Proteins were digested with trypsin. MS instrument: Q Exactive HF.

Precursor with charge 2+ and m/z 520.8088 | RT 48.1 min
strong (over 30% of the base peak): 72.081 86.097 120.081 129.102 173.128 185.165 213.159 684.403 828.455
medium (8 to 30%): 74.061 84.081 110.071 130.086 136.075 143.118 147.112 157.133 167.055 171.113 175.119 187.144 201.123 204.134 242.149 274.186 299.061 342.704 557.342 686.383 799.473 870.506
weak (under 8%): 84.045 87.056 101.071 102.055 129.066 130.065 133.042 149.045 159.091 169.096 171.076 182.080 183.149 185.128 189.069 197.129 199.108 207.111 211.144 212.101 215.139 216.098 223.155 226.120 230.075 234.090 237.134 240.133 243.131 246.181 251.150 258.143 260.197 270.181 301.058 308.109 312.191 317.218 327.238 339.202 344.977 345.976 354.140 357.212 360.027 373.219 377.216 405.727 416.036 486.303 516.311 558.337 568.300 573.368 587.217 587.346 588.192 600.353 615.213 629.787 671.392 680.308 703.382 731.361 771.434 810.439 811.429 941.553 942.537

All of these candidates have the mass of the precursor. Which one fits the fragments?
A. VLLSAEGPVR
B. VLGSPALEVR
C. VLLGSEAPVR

B, namely VLGSPALEVR. Matched b and y ions per candidate: 5 for A, 11 for B and 5 for C.

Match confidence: near certain
Fragment matches:
ion	m/z
Imm-V	72.081
Imm-E-H2O	84.045
Imm-L/I	86.097
Imm-E	102.055
internal LG-CO	143.118
internal AL-CO	157.133
internal PA	169.096
internal LG	171.113
y1	175.119
internal AL	185.128
a2	185.165
b2	213.159
internal LE-CO	215.139
internal LGS-H2O	240.133
internal LE	243.131
internal LGS	258.143
b3	270.181
y2	274.186
b4-H2O	339.202
y6^2	342.704
b4	357.212
y7-H2O^2	377.216
y8-H2O^2	405.727
y4	516.311
y5	587.346
y6	684.403
y7	771.434
y8-H2O	810.439
y8-NH3	811.429
y8	828.455